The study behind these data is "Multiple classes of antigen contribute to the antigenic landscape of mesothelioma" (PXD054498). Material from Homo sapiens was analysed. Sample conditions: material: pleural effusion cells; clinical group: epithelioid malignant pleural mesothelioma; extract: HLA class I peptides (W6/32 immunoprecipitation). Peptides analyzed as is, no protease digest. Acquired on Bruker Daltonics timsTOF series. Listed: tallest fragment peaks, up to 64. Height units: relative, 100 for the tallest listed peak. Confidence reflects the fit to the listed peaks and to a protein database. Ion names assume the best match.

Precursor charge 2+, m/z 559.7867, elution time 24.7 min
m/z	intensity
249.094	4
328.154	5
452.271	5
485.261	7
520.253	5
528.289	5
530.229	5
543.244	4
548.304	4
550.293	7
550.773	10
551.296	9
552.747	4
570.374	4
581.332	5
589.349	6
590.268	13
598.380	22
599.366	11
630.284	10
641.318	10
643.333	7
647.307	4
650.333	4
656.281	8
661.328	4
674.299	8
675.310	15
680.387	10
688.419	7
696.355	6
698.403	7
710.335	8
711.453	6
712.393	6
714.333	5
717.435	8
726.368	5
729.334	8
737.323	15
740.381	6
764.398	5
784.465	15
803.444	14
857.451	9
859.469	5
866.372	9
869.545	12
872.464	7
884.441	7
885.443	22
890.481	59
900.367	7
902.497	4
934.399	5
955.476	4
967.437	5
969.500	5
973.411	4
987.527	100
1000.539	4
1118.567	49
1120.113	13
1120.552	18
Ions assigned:
| m/z | ion |
|---|---|
| 485.261 | y(9)-H2O++ |
| 530.229 | b(5)+ |
| 550.773 | prec-H2O++ |
| 589.349 | y(5)+ |
| 641.318 | int. PSDVLE |
| 688.419 | y(6)+ |
| 803.444 | y(7)+ |
| 872.464 | y(8)-H2O+ |
| 890.481 | y(8)+ |
| 969.500 | y(9)-H2O+ |
| 987.527 | y(9)+ |
| 1118.567 | prec+ |
Candidates, best first:
1) MPSDVLEVTK	very high
PTMs: none; Elemental formula: C48H83N11O17S; Monoisotopic mass: 1117.5689 Da; Precursor mass error: -9.0 ppm; Bond coverage: 5 of 9; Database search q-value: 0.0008; Source protein: Eukaryotic initiation factor 4A-I (EIF4A1, P60842); Taxon: Homo sapiens; Residues the ladder does not order: L6-K10